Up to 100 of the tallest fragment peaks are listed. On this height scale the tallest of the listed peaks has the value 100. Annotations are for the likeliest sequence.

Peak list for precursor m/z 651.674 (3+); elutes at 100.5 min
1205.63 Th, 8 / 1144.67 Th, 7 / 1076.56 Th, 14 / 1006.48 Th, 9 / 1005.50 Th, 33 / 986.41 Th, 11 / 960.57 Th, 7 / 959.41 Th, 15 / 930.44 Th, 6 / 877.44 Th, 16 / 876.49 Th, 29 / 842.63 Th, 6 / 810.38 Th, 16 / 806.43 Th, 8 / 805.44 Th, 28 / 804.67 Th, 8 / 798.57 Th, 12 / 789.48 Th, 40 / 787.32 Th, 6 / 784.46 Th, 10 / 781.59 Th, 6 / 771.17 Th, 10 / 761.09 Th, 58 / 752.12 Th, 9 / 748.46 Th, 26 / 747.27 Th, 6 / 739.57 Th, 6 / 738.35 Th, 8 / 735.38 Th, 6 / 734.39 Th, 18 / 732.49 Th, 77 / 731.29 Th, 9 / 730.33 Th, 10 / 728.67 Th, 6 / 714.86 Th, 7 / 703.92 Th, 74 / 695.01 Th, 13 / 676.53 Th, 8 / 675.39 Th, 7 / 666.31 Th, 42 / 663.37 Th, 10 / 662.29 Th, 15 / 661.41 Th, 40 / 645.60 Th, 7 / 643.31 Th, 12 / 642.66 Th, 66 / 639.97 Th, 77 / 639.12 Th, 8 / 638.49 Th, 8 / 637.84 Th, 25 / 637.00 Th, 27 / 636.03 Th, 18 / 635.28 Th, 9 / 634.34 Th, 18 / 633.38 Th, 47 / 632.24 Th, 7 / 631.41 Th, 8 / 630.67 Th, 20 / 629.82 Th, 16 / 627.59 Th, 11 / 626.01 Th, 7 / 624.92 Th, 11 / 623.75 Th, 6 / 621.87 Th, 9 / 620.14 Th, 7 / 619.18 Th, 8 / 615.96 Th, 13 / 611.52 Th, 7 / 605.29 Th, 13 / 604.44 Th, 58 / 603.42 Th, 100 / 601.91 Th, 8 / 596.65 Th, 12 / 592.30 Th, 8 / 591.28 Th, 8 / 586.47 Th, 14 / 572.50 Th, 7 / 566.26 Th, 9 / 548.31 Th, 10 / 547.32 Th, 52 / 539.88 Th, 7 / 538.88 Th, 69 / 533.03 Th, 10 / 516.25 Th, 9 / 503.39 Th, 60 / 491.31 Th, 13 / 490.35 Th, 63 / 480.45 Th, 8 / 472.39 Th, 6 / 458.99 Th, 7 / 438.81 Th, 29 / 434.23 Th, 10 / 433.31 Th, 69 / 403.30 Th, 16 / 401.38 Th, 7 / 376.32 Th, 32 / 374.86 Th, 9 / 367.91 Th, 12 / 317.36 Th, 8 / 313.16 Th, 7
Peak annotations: y1 (376.32), y2 (433.31), y3 (490.35), y4 (547.32), y6 (661.41), y7 (748.46), y7^2 (374.86), y8 (877.44), b6 (734.39), b7 (805.44), b8 (876.49), b9 (1005.50), b9^2 (503.39), b10 (1076.56), b10^2 (538.88), b11 (1205.63), b11^2 (603.42), b13^2 (675.39), b14^2 (703.92), b15^2 (732.49), b16^2 (761.09), y3-18 (472.39), b13-18^2 (666.31), b14-18^2 (695.01), y2+i (434.23), y3+i (491.31), y4+i (548.31), y6+i (662.29), b6+i (735.38), b7+i (806.43), b9+i (1006.48)
Possible identities:
* [TMT6plex]-FSGAAAAAEAESGGGGGK[TMT6plex]	almost certain
Chemical formula: C77[13C]8H135N21[15N]2O29
Calculated mass: 1952.0005 Da
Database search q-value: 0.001
From protein: Myosin-1 (Myh1, Q5SX40)
Position in protein: 624-641
Taxon: Mus musculus
Cleavage: one end was not made by the enzyme

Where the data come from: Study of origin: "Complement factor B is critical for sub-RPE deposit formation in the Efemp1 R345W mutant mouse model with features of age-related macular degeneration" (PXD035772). Sample source (organism): Mus musculus. Digest: trypsin. Spectra were acquired by CID fragmentation; the instrument was Orbitrap Fusion Lumos. MS2 resolution: low (0.5 m/z tolerance).